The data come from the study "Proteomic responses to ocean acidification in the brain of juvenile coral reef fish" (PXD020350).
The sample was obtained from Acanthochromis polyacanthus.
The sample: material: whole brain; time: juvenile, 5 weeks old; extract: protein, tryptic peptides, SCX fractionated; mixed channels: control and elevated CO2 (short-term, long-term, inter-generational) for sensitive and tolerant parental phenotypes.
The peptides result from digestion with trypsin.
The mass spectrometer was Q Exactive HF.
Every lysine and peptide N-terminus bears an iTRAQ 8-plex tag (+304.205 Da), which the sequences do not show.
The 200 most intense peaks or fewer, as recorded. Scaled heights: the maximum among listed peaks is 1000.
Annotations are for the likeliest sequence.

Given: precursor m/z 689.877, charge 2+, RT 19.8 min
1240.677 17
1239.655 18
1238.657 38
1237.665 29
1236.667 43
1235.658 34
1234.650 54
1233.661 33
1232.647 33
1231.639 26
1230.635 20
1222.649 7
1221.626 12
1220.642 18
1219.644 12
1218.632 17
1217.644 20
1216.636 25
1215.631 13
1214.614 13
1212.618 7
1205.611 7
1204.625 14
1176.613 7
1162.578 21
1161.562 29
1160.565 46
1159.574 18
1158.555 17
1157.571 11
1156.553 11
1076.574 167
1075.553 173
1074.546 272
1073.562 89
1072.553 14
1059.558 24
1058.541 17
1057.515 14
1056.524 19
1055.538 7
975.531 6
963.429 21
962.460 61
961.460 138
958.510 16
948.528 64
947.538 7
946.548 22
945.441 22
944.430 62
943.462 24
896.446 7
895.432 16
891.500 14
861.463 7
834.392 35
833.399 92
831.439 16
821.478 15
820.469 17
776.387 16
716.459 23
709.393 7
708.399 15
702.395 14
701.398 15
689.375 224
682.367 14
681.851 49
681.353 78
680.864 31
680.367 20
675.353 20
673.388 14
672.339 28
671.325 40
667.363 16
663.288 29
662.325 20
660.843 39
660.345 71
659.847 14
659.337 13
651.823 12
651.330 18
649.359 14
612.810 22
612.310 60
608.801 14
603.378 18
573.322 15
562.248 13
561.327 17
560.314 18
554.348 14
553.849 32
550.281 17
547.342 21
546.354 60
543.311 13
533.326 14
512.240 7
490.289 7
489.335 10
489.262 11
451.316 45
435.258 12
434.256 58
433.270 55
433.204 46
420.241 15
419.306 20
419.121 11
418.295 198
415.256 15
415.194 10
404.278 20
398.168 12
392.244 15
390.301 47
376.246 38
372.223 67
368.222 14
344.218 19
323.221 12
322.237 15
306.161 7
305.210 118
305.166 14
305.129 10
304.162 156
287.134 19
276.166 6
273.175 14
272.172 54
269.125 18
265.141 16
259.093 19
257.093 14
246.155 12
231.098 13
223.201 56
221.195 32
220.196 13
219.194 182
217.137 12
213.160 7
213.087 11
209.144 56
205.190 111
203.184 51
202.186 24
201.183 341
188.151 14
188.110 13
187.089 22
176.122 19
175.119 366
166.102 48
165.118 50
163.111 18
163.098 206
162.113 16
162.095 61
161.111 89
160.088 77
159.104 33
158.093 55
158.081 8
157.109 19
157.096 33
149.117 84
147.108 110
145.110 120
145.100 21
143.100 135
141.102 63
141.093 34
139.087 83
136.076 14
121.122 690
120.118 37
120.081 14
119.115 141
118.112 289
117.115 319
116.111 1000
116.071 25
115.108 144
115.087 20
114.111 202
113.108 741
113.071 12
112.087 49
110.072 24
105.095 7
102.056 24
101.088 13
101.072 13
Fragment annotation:
ion	m/z
y1 +R	175.119
y2 +E	304.162
y3 +E	433.204
y4 +E	562.248
y5 +T	663.288
y6 +L	776.387
y7 +G	833.399
y8 +Q	961.460
b1 +I	418.295
b2 +Q	546.354
b3 +G	603.378
b4 +L	716.459
b6 +TE	946.548
b8 +EE	1204.625
y1-H2O	157.109
y1-NH3	158.093
y2-NH3	287.134
y3-H2O	415.194
y8-NH3	944.430
a1	390.301
p-H2O^2	680.864
Imm-Q	101.072
Imm-E	102.056
Imm-R-NH3	112.087
cleaved tag	305.210
tag reporter	113.108
tag reporter	114.111
tag reporter	115.108
tag reporter	116.111
tag reporter	117.115
tag reporter	118.112
tag reporter	119.115
tag reporter	120.118
tag reporter	121.122
y1 isotope	176.122
y2 isotope	305.166
y8-NH3 isotope	945.441
y8 isotope	962.460
Call: IQGLTEEER (99%)
Chemical formula: C51[13C]7H99N16[15N]O21 | Calculated mass: 1377.7407 Da | Intensity explained: 48% | Bonds covered: 8 of 8 | Residues whose order the peaks leave open: none